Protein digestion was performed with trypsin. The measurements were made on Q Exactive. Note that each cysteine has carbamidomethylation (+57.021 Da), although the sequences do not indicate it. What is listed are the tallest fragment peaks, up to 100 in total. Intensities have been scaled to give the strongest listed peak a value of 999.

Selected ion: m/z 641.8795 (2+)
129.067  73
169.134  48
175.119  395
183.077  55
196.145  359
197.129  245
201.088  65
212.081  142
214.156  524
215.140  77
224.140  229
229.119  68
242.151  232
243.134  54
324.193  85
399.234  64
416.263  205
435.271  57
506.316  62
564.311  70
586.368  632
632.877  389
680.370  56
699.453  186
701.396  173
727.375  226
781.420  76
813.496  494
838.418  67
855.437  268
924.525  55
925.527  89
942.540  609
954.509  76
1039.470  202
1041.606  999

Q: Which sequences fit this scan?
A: QIVENLGILQR, very high

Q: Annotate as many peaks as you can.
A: 175.119 is y1 | 214.156 is a2 | 224.140 is b2-H2O | 229.119 is internal VE | 242.151 is b2 | 324.193 is b3-NH3 | 399.234 is y3-NH3 | 416.263 is y3 | 586.368 is y5 | 632.877 is precursor-H2O++ | 680.370 is b6-NH3 | 699.453 is y6 | 813.496 is y7 | 924.525 is y8-H2O | 942.540 is y8 | 1041.606 is y9

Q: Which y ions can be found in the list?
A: y1, y3, y5, y6, y7, y8 and y9.